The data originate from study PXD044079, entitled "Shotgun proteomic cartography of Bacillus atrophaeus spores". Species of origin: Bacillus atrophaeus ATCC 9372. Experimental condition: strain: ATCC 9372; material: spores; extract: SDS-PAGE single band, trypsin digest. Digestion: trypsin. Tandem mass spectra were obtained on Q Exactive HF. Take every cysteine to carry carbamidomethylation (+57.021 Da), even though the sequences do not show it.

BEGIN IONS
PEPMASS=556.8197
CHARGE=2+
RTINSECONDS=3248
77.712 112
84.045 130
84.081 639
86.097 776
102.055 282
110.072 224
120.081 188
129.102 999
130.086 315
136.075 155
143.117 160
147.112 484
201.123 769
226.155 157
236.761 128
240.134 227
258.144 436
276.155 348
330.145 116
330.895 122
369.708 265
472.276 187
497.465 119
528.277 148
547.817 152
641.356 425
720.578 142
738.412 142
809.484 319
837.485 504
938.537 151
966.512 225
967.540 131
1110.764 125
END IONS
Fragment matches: 84.045 Imm-E-H2O, 84.081 Imm-K-NH3, 86.097 Imm-L/I, 102.055 a1, 129.102 y1-H2O, 130.086 y1-NH3, 147.112 y1, 258.144 y2-H2O, 276.155 y2, 369.708 b6++, 472.276 y4, 528.277 b4, 547.817 p-H2O++, 641.356 b5, 738.412 b6, 809.484 a7, 837.485 b7, 966.512 b8
Sequences that fit: {"ERLELPVEK": "very high"}
Calculated monoisotopic mass: 1111.6237 Da
Mass error: +1.0 ppm
Explained intensity: 69%
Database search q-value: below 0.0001
Organism: Bacillus atrophaeus